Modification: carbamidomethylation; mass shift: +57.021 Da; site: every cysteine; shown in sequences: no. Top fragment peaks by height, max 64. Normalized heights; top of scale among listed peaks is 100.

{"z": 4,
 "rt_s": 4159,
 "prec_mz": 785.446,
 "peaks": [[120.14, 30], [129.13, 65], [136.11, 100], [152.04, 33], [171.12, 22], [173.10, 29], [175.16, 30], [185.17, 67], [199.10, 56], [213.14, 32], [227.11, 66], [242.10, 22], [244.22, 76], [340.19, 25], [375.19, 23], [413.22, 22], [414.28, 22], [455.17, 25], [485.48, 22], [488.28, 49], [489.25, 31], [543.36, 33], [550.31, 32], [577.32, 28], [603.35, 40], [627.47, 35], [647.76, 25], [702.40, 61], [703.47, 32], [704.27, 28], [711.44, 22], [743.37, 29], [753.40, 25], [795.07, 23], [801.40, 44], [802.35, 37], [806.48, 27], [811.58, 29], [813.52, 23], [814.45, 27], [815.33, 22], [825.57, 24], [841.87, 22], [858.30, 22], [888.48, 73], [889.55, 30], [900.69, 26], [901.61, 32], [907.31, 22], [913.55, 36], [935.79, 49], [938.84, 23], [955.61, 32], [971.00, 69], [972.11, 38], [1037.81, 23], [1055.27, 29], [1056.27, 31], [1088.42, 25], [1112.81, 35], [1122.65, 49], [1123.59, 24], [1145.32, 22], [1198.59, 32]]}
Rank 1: VLPELNGKLTGM[Oxidation]AFRVPTPNVSVVDLTVR (confidence 0.90)
Mods: oxidation on M12; Molecular formula: C140H236N38O41S; Monoisotopic mass: 3137.7271 Da; Matched intensity: 38%; Cleavages seen: 14 of 28; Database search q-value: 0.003; Species: Escherichia coli; Observed mass: 3137.755 Da; Order not shown by the fragments: V1-L2, P3-G7, K8-L9, A13-T18, P19-V21, T27-V28
Peak assignments: 888.48: y8+, 971.00: b18++, 185.17: a2+, 702.40: y6+, 1122.65: b11+, 935.79: y17++, 488.28: y4+, 801.40: y7+, 603.35: y5+, 213.14: b2+, 703.47: y6+ iso1, 1198.59: y11+, 175.16: y1+, 889.55: y8+ iso1, 120.14: F immonium, 806.48: y22+++, 1088.42: y20++, 647.76: b18+++, 1123.59: b11+ iso1, 1037.81: y19++, 375.19: y3+, 813.52: b15-H2O++ or b23+++

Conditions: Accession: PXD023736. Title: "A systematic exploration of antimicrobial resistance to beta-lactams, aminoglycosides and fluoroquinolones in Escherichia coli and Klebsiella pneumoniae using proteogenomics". The sample was sourced from Escherichia coli. Sample details: material: cell pellet; medium: Mueller-Hinton II broth; time: overnight culture. Enzymatic digestion was performed using trypsin. MS instrument: Orbitrap Fusion Lumos | fragmentation: HCD. Fragment masses are of low resolution, good to about 0.5 m/z.